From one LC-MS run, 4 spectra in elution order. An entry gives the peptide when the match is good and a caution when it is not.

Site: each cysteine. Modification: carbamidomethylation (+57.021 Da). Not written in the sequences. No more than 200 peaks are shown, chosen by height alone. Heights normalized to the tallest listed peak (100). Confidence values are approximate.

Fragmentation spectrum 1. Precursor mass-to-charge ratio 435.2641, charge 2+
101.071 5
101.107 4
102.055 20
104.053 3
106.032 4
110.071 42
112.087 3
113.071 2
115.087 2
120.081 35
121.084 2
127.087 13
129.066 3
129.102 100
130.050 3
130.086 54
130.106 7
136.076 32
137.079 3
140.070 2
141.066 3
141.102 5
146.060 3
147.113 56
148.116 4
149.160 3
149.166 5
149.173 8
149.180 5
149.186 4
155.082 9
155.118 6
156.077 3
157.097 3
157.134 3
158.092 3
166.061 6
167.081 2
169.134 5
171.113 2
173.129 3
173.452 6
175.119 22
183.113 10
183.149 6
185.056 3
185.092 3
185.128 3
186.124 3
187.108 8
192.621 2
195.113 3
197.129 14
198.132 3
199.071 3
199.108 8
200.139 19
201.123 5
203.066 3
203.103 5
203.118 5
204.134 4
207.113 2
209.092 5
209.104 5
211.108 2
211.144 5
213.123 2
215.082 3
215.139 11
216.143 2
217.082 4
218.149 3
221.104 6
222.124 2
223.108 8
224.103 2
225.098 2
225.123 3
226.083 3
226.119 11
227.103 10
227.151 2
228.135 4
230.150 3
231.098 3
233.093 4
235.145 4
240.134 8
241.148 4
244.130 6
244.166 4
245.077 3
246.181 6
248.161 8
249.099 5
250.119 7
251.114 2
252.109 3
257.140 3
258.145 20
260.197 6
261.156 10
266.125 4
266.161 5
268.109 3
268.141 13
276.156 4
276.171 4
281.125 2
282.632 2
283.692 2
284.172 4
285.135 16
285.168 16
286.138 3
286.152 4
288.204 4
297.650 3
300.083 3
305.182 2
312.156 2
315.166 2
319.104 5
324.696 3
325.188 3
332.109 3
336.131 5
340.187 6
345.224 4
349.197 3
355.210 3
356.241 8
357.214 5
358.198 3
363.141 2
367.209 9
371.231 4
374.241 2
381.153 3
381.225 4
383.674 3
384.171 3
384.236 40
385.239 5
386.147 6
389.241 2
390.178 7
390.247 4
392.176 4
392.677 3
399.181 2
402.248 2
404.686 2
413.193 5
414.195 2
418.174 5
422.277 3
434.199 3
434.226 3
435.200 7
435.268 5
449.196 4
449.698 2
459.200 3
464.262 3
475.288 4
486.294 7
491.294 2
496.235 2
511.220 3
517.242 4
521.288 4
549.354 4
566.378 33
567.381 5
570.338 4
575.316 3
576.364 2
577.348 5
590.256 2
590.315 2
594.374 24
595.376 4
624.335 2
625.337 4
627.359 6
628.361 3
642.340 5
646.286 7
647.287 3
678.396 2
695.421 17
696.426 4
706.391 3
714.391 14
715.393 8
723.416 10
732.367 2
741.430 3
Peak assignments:
147.11  y1 +K
276.16  y2 +E
389.24  y3 +L
486.29  y4 +P
371.23  y6++ +RV
285.17  b2 +QR
384.24  b3 +V
241.15  b4++ +P
594.37  b5 +L
723.42  b6 +E
129.10  y1-H2O
130.09  y1-NH3
258.15  y2-H2O
268.14  b2-NH3
367.21  b3-NH3
464.26  b4-NH3
576.36  b5-H2O
577.35  b5-NH3
706.39  b6-NH3
101.07  a1
356.24  a3
566.38  a5
695.42  a6
340.19  PLE internal
101.11  imm. K
102.06  imm. E
112.09  imm. R-NH3
130.11  y1-H2O isotope
148.12  y1 isotope
385.24  b3 isotope
567.38  a5 isotope
595.38  b5 isotope
696.43  a6 isotope
Plausible peptides:
- QRVPLEK (confidence 50%)
- QRVPIEK (confidence 50%)
Leucine and isoleucine cannot be told apart here.

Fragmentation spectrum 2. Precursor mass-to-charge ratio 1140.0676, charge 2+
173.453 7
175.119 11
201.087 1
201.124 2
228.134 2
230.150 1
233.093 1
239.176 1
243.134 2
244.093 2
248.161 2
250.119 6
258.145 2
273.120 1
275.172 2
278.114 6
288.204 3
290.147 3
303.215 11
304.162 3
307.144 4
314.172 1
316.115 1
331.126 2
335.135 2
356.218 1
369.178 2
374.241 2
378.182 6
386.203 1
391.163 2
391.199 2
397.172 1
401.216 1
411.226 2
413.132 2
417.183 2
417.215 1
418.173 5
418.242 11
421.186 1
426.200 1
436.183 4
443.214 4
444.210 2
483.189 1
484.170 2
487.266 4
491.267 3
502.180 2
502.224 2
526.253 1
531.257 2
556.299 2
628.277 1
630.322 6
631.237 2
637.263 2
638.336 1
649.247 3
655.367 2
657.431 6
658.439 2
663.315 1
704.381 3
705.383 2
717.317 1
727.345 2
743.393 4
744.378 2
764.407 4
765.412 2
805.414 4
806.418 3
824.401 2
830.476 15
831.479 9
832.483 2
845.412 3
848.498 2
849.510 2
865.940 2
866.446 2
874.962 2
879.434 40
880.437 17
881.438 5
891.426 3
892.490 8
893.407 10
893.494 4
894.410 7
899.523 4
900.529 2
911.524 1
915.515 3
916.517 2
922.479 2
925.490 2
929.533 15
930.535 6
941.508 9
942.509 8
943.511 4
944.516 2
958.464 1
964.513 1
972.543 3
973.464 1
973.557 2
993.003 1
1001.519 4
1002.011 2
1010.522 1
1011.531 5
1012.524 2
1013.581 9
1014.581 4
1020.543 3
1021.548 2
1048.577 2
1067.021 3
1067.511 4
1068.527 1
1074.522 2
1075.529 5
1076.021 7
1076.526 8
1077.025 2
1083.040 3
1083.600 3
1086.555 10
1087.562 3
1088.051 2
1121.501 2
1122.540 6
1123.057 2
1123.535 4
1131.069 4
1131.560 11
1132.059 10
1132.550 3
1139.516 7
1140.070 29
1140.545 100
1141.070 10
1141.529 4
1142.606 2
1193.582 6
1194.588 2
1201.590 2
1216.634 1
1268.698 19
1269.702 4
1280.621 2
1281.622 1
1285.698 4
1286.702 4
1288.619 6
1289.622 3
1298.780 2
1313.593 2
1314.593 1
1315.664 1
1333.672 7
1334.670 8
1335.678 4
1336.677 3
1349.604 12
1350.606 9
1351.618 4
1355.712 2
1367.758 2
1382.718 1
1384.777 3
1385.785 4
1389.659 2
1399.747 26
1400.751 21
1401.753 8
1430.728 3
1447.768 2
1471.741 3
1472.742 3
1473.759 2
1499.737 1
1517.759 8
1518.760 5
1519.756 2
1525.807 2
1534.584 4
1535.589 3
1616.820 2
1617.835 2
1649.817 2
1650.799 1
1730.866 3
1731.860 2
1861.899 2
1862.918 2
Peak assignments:
303.22  y2 +RK
418.24  y3 +D
630.32  y5 +PD
845.41  y7 +TN
973.46  y8 +Q
1086.56  y9 +L
1201.59  y10 +D
1288.62  y11 +S
1430.73  y12 +K(me)
1517.76  y13 +S
1616.82  y14 +V
1730.87  y15 +N
865.94  y15++
922.48  y16++ +I
1001.52  y18++ +GT
1083.04  y19++ +Y
278.11  b2 +NY
335.14  b3 +G
436.18  b4 +T
663.32  b6 +IN
1193.58  b11
1649.82  b15
1861.90  b17 +PD
1067.02  b19++ +DR
401.22  y3-NH3
727.35  y6-NH3
1499.74  y13-H2O
993.00  y18-NH3++
418.17  b4-H2O
531.26  b5-H2O
250.12  a2
307.14  a3
1131.07  precursor-H2O++
1131.56  precursor-NH3++
1140.07  precursor++
386.20  GTIN internal
444.21  SDLQ internal
866.45  y15++ isotope
1087.56  y9 isotope
1132.06  precursor-NH3++ isotope
1194.59  b11 isotope
1289.62  y11 isotope
1518.76  y13 isotope
1519.76  y13 2nd isotope
1617.84  y14 isotope
1731.86  y15 isotope
Plausible peptides:
- NYGTINVSK(me)SDLQTNPDDRK (confidence 90%)

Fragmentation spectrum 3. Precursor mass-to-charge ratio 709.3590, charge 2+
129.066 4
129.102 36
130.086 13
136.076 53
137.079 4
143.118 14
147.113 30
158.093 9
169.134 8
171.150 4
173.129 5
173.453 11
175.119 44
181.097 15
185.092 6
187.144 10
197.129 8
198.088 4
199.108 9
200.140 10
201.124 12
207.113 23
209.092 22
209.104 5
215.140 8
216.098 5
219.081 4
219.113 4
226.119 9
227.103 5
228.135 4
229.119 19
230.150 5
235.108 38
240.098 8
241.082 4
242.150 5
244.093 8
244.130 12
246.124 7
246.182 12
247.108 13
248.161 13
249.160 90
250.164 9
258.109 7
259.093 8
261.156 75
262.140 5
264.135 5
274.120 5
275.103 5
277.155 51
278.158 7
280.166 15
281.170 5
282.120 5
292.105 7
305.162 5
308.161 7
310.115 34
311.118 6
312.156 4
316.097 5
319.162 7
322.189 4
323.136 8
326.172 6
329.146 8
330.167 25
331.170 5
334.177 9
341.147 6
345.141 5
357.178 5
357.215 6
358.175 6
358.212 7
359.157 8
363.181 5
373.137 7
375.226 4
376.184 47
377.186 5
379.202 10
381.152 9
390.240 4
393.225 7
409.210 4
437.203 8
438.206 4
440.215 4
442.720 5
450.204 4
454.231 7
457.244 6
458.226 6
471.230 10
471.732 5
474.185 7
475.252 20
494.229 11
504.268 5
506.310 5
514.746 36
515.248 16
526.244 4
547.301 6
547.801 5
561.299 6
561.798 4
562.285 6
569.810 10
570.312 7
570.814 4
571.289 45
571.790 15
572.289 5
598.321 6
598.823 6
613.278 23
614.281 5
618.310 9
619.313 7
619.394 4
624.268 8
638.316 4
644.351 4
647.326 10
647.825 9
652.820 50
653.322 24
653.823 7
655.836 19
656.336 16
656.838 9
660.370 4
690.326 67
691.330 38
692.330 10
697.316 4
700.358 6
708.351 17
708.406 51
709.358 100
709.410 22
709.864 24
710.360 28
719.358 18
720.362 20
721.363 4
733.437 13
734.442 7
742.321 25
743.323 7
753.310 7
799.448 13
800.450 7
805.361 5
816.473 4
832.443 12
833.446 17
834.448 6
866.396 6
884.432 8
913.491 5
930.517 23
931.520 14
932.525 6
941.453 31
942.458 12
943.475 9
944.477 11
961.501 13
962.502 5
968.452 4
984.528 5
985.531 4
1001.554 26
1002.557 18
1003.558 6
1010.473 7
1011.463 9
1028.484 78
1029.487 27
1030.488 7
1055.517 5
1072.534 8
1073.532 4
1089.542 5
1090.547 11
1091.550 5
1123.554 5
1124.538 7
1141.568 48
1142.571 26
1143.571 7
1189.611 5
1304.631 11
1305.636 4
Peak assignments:
175.12  y1 +R
363.18  y3 +GM
526.24  y4 +Y
613.28  y5 +S
742.32  y6 +E
884.43  y7 +K(me)
442.72  y7++
941.45  y8 +G
471.23  y8++
1028.48  y9 +S
514.75  y9++
1141.57  y10 +L
571.29  y10++
1304.63  y11 +Y
652.82  y11++
277.16  b2 +IY
390.24  b3 +L
158.09  y1-NH3
1010.47  y9-H2O
1011.46  y9-NH3
1123.55  y10-H2O
1124.54  y10-NH3
562.29  y10-H2O++
249.16  a2
700.36  precursor-H2O++
709.36  precursor++
136.08  imm. Y
137.08  imm. Y isotope
250.16  a2 isotope
278.16  b2 isotope
471.73  y8++ isotope
515.25  y9++ isotope
571.79  y10++ isotope
572.29  y10++ 2nd isotope
614.28  y5 isotope
653.32  y11++ isotope
653.82  y11++ 2nd isotope
709.86  precursor++ isotope
710.36  precursor++ 2nd isotope
743.32  y6 isotope
942.46  y8 isotope
1029.49  y9 isotope
1030.49  y9 2nd isotope
1142.57  y10 isotope
1143.57  y10 2nd isotope
1305.64  y11 isotope
Plausible peptides:
- IYLSGK(me)ESYGMR (confidence 90%)

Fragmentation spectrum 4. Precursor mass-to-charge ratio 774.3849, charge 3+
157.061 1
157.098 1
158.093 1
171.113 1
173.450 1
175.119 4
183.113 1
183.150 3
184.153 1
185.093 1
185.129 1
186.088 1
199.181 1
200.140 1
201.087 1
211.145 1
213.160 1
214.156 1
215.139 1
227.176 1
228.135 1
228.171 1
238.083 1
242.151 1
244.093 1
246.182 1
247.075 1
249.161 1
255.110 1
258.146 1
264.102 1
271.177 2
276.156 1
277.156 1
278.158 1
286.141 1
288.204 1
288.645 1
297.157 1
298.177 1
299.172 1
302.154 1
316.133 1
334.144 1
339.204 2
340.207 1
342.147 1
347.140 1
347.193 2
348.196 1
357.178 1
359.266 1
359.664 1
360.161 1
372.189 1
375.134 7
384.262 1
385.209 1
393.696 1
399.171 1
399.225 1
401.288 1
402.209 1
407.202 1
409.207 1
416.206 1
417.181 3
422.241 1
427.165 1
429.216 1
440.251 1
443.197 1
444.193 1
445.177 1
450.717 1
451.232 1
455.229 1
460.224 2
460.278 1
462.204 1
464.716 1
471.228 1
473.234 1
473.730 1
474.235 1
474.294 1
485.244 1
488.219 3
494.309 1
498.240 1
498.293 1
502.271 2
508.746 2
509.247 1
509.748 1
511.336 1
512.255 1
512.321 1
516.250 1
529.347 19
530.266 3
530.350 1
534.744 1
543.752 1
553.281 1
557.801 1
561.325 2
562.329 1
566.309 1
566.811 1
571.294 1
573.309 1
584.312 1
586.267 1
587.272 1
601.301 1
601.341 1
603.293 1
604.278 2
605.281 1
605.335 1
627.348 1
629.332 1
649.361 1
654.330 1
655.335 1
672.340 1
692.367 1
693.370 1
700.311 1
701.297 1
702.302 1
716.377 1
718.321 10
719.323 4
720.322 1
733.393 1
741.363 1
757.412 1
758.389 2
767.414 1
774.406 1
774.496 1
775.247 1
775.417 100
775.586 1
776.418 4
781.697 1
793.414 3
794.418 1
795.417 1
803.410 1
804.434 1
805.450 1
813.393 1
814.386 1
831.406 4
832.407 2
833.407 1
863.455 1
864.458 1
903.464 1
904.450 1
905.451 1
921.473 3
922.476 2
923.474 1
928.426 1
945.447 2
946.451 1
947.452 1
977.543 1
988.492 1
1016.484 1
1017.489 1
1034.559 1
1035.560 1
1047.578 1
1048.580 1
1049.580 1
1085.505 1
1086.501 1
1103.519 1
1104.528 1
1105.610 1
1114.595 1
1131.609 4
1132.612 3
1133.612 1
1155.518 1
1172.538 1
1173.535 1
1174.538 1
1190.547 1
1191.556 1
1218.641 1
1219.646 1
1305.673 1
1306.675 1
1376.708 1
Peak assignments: none made
Plausible peptides: no reliable match

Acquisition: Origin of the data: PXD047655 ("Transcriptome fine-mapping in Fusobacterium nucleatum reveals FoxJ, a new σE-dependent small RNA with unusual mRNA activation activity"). Species sampled: Fusobacterium nucleatum subsp. nucleatum ATCC 23726. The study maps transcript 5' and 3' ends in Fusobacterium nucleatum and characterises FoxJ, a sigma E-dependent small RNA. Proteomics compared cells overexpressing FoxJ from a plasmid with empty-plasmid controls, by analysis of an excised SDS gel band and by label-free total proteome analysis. Digestion protease: trypsin. Which instrument and fragmentation? Orbitrap Fusion and HCD.